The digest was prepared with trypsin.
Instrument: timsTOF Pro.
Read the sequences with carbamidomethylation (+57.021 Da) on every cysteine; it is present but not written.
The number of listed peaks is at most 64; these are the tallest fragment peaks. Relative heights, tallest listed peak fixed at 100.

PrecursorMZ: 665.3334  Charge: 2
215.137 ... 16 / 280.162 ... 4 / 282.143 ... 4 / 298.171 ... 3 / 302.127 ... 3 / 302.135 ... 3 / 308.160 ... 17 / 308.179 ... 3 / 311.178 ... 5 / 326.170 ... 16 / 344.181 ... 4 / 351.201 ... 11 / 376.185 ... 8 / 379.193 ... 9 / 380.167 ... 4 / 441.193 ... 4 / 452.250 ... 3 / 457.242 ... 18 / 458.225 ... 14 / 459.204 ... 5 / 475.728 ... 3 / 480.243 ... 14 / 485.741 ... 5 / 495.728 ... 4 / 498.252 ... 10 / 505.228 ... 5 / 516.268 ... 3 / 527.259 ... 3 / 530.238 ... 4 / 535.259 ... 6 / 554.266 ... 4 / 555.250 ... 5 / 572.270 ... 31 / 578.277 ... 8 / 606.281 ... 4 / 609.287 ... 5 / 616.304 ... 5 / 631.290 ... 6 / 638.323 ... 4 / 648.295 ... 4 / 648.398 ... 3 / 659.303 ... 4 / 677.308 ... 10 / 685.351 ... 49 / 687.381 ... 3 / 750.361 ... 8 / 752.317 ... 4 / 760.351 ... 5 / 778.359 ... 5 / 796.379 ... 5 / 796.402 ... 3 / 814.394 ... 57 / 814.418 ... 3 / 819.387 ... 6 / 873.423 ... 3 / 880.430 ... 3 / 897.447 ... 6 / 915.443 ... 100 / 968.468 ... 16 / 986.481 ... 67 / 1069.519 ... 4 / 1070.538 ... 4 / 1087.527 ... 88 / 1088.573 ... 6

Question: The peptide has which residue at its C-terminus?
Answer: Lysine, K.

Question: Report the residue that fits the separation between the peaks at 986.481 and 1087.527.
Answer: Here the gap is 101.046, a match for threonine (T) with its residue mass of 101.048.

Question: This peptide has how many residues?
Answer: It has 11 residues.

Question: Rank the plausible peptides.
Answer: ELTATELDFYK
Posterior probability: 99%
Alternatives: nothing close

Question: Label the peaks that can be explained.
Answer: [(215.137, "a2"), (302.135, "internal ATE"), (326.170, "b3-18"), (344.181, "b3"), (376.185, "internal LDF"), (457.242, "y3"), (458.225, "y7^2"), (459.204, "internal TELD"), (498.252, "b5-18"), (505.228, "internal ELDF"), (516.268, "b5"), (535.259, "y9-18^2"), (572.270, "y4"), (685.351, "y5"), (796.379, "y6-18"), (814.394, "y6"), (873.423, "b8"), (915.443, "y7"), (968.468, "y8-18"), (986.481, "y8"), (1069.519, "y9-18"), (1087.527, "y9")]